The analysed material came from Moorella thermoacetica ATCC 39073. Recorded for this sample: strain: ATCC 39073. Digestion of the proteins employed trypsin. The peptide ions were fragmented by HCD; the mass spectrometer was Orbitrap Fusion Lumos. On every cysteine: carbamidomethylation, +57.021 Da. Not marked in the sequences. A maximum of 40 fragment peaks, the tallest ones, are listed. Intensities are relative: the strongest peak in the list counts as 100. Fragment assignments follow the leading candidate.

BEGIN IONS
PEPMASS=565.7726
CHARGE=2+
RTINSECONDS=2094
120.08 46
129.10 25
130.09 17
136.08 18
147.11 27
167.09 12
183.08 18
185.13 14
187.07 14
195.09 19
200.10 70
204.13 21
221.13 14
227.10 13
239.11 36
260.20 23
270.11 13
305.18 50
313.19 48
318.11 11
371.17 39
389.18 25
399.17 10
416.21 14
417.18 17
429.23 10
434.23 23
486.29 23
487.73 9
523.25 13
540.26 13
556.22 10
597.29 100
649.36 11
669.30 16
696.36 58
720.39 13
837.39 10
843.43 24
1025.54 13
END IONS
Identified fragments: 147.11 [y1 +K], 204.13 [y2 +G], 305.18 [y3 +T], 434.23 [y4 +E], 597.29 [y5 +Y], 696.36 [y6 +V], 843.43 [y7 +F], 187.07 [b2 +EG], 129.10 [y1-H2O], 130.09 [y1-NH3], 416.21 [y4-H2O], 270.11 [b3-H2O], 417.18 [b4-H2O], 120.08 [imm F], 136.08 [imm Y]
First choice: EGTFVYETGK
Probability: 99%
Formula: C51H75N11O18
Error: +1.3 ppm
Matched intensity: 49%
Backbone bonds with an ion: 8 of 9
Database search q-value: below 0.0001
Protein's organism: Moorella thermoacetica
Precursor neutral mass: 1129.531 Da
Order not shown by the fragments: E1-G2